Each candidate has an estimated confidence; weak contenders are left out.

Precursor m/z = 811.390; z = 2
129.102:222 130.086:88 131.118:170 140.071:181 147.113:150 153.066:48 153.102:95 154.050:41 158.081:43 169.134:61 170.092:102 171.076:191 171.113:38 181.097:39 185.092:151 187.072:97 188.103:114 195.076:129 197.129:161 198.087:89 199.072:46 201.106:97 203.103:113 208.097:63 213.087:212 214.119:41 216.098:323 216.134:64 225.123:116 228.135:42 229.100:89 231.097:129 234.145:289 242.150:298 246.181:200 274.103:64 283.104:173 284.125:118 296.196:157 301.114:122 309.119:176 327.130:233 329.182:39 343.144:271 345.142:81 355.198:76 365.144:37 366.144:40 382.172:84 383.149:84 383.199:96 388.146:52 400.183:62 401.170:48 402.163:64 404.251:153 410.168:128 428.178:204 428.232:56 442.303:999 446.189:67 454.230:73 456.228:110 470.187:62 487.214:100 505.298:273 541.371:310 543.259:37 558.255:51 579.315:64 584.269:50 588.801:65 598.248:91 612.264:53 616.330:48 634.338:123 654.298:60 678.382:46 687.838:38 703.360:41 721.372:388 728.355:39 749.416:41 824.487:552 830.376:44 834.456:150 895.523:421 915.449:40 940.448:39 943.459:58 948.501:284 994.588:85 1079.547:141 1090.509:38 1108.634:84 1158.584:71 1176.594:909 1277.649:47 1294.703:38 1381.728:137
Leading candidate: ETNTPMNISETGISK
How sure: 99%
Molecular formula: C66H112N18O27S
Calculated mass: 1620.7665 Da
Intensity explained: 38%
Cleavages seen: 12 of 14
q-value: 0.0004
Order taken from the database: E1-T2, G12-I13
Fragment annotation:
129.102: y1-H2O
130.086: y1-NH3
147.113: y1
203.103: a2
213.087: b2-H2O
216.134: y2-H2O
231.097: b2
234.145: y2
327.130: b3-H2O
343.144: PMN internal
345.142: b3
404.251: y4
428.178: b4-H2O
446.189: b4
456.228: PMNI internal
505.298: y5
543.259: PMNIS internal
588.801: y11++
616.330: y6-H2O
634.338: y6
687.838: y13-NH3++
703.360: y7-H2O
721.372: y7
834.456: y8
948.501: y9
1079.547: y10
1158.584: y11-H2O
1176.594: y11
1277.649: y12

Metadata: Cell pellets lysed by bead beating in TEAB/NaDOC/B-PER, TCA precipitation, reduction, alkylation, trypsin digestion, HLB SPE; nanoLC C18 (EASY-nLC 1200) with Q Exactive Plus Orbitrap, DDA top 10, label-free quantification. The sample: organism: Clostridium kluyveri-dominated enrichment culture; material: cell pellet; medium: mineral medium. Digestion enzyme: trypsin. Fragmentation mode: HCD.